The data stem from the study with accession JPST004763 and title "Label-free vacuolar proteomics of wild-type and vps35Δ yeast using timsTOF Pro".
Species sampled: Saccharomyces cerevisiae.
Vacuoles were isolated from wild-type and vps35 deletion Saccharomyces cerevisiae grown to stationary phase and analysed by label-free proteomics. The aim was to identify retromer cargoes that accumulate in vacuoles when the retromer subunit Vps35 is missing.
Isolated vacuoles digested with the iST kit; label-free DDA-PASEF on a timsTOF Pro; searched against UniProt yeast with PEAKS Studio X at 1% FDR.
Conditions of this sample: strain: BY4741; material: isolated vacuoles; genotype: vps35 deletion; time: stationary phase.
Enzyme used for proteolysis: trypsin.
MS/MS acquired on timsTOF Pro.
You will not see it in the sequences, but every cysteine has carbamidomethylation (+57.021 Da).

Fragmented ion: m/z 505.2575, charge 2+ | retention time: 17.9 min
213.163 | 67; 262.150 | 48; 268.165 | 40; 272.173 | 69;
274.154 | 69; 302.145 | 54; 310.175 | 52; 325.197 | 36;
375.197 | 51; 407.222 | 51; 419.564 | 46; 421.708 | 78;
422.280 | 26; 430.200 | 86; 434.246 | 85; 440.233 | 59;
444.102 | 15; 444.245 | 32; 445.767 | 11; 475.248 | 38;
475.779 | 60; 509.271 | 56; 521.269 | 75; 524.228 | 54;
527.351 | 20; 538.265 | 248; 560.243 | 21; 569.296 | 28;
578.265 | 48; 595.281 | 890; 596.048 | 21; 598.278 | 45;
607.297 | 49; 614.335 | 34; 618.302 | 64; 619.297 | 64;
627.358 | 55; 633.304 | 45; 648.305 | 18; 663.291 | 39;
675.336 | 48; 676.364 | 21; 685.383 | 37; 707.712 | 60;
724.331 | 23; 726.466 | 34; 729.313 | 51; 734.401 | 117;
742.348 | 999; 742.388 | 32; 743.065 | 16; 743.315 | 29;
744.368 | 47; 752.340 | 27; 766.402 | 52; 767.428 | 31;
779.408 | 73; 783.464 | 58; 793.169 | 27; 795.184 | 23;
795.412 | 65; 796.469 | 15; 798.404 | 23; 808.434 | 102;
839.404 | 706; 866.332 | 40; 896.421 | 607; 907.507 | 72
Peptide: LGPFGFESR
Probability correct: 0.99
Modifications: none | Elemental formula: C47H68N12O13 | Precursor error: -2.4 ppm | Bond coverage: 6 of 8 | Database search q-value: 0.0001 | Protein's organism: Saccharomyces cerevisiae | Observed mass: 1008.500 Da | Residues whose order the peaks leave open: F6-E7, S8-R9
Peak assignments:
ion	m/z
y6	742.348
y5	595.281
y7	839.404
y8	896.421
y4	538.265
y2	262.150
y5-NH3	578.265
b3	268.165
y6-H2O	724.331